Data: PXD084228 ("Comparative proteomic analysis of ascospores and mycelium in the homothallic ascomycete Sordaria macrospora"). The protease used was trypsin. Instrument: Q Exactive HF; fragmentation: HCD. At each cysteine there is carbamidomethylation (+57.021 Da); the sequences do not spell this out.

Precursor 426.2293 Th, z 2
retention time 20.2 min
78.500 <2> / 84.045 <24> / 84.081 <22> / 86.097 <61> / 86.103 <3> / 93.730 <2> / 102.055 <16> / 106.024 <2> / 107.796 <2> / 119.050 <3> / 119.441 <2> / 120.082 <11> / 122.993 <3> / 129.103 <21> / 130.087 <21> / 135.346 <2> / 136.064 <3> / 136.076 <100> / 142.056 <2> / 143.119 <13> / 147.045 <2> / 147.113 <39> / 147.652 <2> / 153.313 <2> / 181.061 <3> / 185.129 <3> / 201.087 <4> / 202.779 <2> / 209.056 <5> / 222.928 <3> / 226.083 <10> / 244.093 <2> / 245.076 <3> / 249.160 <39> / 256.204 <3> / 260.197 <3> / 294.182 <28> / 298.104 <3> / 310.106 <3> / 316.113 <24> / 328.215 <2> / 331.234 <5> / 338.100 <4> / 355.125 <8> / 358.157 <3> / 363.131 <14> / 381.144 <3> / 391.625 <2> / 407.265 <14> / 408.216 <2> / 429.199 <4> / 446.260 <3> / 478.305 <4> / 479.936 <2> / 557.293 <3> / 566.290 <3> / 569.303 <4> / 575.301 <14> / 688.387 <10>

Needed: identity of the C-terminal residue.
It is lysine (K).

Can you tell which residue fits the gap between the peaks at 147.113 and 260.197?
Here the gap is 113.084, a match for leucine or isoleucine (L/I) with its residue mass of 113.084.

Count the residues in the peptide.
7 residues long.

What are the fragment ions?
147.113 y1 | 260.197 y2 | 331.234 y3 | 446.260 y4 | 575.301 y5 | 688.387 y6 | 129.103 y1-H2O | 130.087 y1-NH3 | 557.293 y5-H2O | 249.160 a2 | 185.129 int. AI | 245.076 int. ED | 298.104 int. EDA-H2O | 316.113 int. EDA | 429.199 int. IEDA | 84.045 Imm-E-H2O | 84.081 Imm-K-NH3 | 86.097 Imm-L/I | 102.055 Imm-E | 136.076 Imm-Y

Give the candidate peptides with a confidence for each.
{"YIEDAIK": "99%"}

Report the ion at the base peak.
Assignment for m/z 136.076: Imm-Y, i.e. the immonium ion of tyrosine.

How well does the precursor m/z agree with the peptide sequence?
The expected m/z is 426.2291, making the error +0.5 ppm.